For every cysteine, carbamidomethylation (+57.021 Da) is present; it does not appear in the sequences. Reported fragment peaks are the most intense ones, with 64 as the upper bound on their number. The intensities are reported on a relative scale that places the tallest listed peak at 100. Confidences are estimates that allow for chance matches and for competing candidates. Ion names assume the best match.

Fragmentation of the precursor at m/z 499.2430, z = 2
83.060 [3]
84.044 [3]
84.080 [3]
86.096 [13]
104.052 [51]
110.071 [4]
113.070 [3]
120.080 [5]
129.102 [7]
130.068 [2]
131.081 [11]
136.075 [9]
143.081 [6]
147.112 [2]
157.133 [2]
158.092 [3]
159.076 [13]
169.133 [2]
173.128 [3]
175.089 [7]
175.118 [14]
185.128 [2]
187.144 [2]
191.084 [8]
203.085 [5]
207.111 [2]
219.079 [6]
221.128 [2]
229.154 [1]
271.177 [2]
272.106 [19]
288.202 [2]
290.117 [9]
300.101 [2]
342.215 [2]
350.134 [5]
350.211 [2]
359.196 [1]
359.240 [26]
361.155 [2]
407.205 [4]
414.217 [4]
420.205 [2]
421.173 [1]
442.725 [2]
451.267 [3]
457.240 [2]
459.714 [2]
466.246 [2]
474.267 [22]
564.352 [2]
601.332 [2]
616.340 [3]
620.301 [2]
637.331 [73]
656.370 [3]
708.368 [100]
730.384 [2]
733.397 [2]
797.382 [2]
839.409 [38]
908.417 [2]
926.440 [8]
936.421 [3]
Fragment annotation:
86.096  L/I immonium
104.052  M immonium
131.081  a2
136.075  Y immonium
157.133  int(AL-CO)
158.092  y1-NH3
159.076  b2
175.089  int(MA-CO)
175.118  y1
185.128  int(AL)
191.084  int(SM-CO)
203.085  int(MA)
219.079  int(SM)
271.177  y2-NH3
272.106  b3-H2O
288.202  y2
290.117  b3
342.215  y3-NH3
350.134  int(AYD)
359.240  y3
361.155  b4
420.205  y7++
421.173  int(AYDA)
457.240  y4-NH3
474.267  y4
620.301  y5-NH3
637.331  y5
708.368  y6
839.409  y7
926.440  y8
Suggested sequence: ASMAYDALR
Estimated confidence: 0.99
Modified residues: none
Molecular formula: C42H68N12O14S
Precursor mass error: +1.6 ppm
Matched intensity: 84%
Bonds covered: 8 of 8
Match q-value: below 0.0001
Protein: DnaJ domain-containing protein (TGME49_232050, A0A125YZM0)
Residues: 91-99
Neutral mass: 996.471 Da
Stretches of unproven order: none

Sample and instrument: Origin (species): Toxoplasma gondii ME49. Sample details: strain: ME49; extract: in-gel tryptic digest. Digestion enzyme: trypsin. Source instrument: Orbitrap Eclipse.